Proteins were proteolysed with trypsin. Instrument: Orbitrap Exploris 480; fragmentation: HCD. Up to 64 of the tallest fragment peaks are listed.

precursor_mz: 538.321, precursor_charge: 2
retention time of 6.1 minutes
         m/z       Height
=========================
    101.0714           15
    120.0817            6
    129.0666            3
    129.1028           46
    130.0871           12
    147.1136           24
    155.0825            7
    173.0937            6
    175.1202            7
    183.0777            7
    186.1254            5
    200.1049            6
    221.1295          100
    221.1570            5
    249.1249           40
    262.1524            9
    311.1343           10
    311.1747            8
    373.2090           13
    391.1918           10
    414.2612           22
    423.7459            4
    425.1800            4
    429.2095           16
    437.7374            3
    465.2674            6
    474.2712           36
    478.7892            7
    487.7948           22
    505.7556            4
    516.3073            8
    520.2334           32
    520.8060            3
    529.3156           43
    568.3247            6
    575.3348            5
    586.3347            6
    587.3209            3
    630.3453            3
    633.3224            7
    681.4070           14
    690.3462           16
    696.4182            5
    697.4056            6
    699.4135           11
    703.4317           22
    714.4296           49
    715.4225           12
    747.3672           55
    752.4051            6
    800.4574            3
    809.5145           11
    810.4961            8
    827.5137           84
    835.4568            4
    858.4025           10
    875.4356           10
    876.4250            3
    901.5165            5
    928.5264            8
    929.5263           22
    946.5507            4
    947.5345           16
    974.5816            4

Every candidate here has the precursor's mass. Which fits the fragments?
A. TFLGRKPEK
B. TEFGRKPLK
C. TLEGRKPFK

Option A. Counting the matched b and y ions gives 12 for A, 5 for B and 5 for C.

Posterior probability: 99%
Assigned peaks:
immonium F	120.0817
y1-H2O	129.1028
y1-NH3	130.0871
y1	147.1136
a2	221.1295
b2	249.1249
y3	373.2090
y7++	414.2612
b8++	465.2674
y8-H2O++	478.7892
y8++	487.7948
parent-H2O++	529.3156
b5	575.3348
y6-H2O	696.4182
y6-NH3	697.4056
b6	703.4317
y6	714.4296
y7-NH3	810.4961
y7	827.5137
b8	929.5263
y8	974.5816